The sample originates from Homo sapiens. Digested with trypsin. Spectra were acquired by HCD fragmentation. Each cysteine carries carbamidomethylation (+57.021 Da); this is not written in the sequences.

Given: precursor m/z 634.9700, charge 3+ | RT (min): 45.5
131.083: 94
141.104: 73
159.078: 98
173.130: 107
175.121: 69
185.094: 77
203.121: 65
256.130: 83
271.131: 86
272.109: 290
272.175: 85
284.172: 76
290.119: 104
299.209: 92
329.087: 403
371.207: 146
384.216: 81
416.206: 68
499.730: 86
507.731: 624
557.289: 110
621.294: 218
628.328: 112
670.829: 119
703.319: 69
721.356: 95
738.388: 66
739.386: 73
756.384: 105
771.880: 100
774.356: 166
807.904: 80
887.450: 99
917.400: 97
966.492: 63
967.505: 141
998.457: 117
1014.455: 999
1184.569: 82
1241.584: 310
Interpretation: GTMATTVGGLPCQ[+0.9840]AWSHK (99%)
Modified residues: deamidation on Q13
Calculated mass: 1901.8764 Da
Explained intensity: 61%
Species: Homo sapiens
Observed mass: 1901.888 Da
Peak assignments: {"131.083": "a2", "159.078": "b2", "272.109": "b3-H2O", "284.172": "y2", "290.119": "b3", "371.207": "y3", "507.731": "y8++", "557.289": "y4", "621.294": "y11++", "628.328": "y5", "670.829": "y12++", "721.356": "y13++", "771.880": "y14++", "917.400": "y7", "1014.455": "y8", "1184.569": "y10", "1241.584": "y11"}